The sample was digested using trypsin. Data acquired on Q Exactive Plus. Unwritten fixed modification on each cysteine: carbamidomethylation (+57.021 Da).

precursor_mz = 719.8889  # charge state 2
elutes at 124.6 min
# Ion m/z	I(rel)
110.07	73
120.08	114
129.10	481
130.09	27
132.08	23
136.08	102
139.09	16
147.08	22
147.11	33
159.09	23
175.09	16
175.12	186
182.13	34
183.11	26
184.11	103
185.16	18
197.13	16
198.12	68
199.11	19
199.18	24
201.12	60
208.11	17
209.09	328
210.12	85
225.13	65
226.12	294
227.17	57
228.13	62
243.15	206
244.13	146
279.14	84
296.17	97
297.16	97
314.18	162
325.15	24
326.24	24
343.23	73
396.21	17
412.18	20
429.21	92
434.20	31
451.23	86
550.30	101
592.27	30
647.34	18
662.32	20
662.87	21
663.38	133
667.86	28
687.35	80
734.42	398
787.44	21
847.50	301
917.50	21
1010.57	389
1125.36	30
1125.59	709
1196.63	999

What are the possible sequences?
NKADYLALVFER (confidence 0.99)

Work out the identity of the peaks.
imm(F) = 120.08 | imm(Y) = 136.08 | y1 = 175.12 | b2-H2O = 225.13 | b2-NH3 = 226.12 | b2 = 243.15 | b3-H2O = 296.17 | b3-NH3 = 297.16 | b3 = 314.18 | b4-NH3 = 412.18 | b4 = 429.21 | y3-NH3 = 434.20 | y3 = 451.23 | y4 = 550.30 | b5 = 592.27 | y11++ = 662.87 | y5 = 663.38 | b6-H2O = 687.35 | y6 = 734.42 | y7 = 847.50 | y8 = 1010.57 | y9 = 1125.59 | y10 = 1196.63

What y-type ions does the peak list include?
y1, y3, y4, y5, y6, y7, y8, y9, y10 and y11.

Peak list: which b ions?
b2, b3, b4 and b5.

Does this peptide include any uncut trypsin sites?
1, on the C-terminal side of K2.